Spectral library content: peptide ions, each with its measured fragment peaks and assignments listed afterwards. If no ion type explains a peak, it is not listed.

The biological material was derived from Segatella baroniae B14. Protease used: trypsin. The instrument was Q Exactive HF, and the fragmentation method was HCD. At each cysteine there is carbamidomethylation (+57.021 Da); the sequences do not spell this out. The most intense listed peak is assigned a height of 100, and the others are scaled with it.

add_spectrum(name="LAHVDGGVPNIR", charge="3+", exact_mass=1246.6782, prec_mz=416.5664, masses=np.array([110.072, 158.092, 175.119, 184.108, 200.139, 209.104, 209.139, 212.103, 228.135, 237.134, 241.640, 250.153, 271.176, 288.203, 304.177, 308.171, 322.187, 325.187, 352.159, 368.191, 385.219, 393.260, 402.246, 421.255, 423.198, 482.272, 499.298, 536.282, 593.305, 622.330, 632.315, 650.325, 721.399, 749.396]), heights=np.array([14, 2, 12, 1, 2, 3, 3, 10, 2, 4, 5, 37, 2, 7, 2, 2, 18, 3, 3, 3, 6, 3, 26, 5, 2, 8, 100, 3, 2, 12, 3, 41, 3, 3]), assignment=["imm. H", "y1-NH3", "y1", "int. PN-CO", "int. NI-CO", "int. AH", "int. HV-CO", "int. PN", "int. NI", "int. HV", "y4-NH3++", "y4++", "y2-NH3", "y2", "b3-H2O", "int. AHV", "b3", "int. PNI", "int. HVD", "int. GVPN", "y3-NH3", "a4", "y3", "b4", "int. AHVD", "y4-NH3", "y4", "b5", "b6", "a7", "b7-H2O", "b7", "a8", "b8"])
Estimated probability: 99%

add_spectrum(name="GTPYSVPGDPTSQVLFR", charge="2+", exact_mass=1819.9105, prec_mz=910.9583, masses=np.array([136.075, 175.119, 233.128, 238.118, 256.128, 261.123, 270.108, 330.144, 348.155, 435.273, 447.223, 488.213, 506.224, 577.297, 587.282, 605.293, 608.819, 658.354, 831.927, 947.530, 1062.555, 1119.580, 1199.613, 1216.630, 1315.701, 1402.733, 1565.796]), heights=np.array([1, 1, 13, 2, 1, 8, 2, 11, 8, 1, 3, 4, 2, 1, 11, 3, 7, 1, 2, 41, 2, 4, 2, 100, 5, 6, 1]), assignment=["imm. Y", "y1", "int. PY-CO", "b3-H2O", "b3", "int. PY", "int. PGD", "int. PYS-H2O", "int. PYS", "y3", "int. PYSV", "b5-H2O", "b5", "a6", "b6-H2O", "b6", "y11++", "y12++", "y15++", "y8", "y9", "y10", "y11-NH3", "y11", "y12", "y13", "y14"])
Estimated probability: 99%

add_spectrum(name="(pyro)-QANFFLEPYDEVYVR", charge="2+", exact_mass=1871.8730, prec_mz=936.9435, masses=np.array([136.076, 175.119, 183.077, 227.103, 233.166, 261.160, 267.149, 274.187, 295.145, 297.119, 390.204, 416.193, 437.251, 444.188, 505.193, 520.758, 536.319, 563.260, 591.256, 604.264, 665.364, 704.334, 767.324, 780.382, 943.452, 1040.505, 1151.532, 1169.548, 1282.632, 1429.703]), heights=np.array([4, 5, 3, 2, 2, 3, 1, 1, 2, 38, 2, 36, 5, 50, 3, 2, 6, 7, 21, 3, 13, 2, 2, 3, 3, 100, 7, 36, 28, 11]), assignment=["imm. Y", "y1", "b2", "int. EP", "int. FL-CO", "int. FL", "int. FF-CO", "y2", "int. FF", "b3", "int. FLE", "a4", "y3", "b4", "int. EPYD", "y8++", "y4", "a5", "b5", "int. PYDEV", "y5", "b6", "int. PYDEVY", "y6", "y7", "y8", "y9-H2O", "y9", "y10", "y11"])
Estimated probability: 99%

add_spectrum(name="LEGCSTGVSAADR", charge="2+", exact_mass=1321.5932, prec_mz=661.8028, masses=np.array([102.055, 133.043, 158.092, 175.119, 190.064, 215.139, 218.059, 243.134, 290.147, 300.155, 329.092, 344.157, 347.101, 361.183, 460.186, 519.252, 618.322, 675.341, 776.389, 863.421, 1023.453, 1062.458, 1080.473, 1191.503, 1209.518]), heights=np.array([7, 8, 6, 41, 5, 61, 9, 44, 5, 14, 9, 6, 5, 47, 5, 56, 16, 70, 48, 75, 19, 4, 100, 4, 11]), assignment=["imm. E", "imm. C(cam)", "y1-NH3", "y1", "int. GC-CO", "a2", "int. GC", "b2", "y2", "b3", "int. EGC-H2O", "y3-NH3", "int. EGC", "y3", "b4", "y5", "y6", "y7", "y8", "y9", "y10", "y11-H2O", "y11", "y12-H2O", "y12"])
Estimated probability: 99%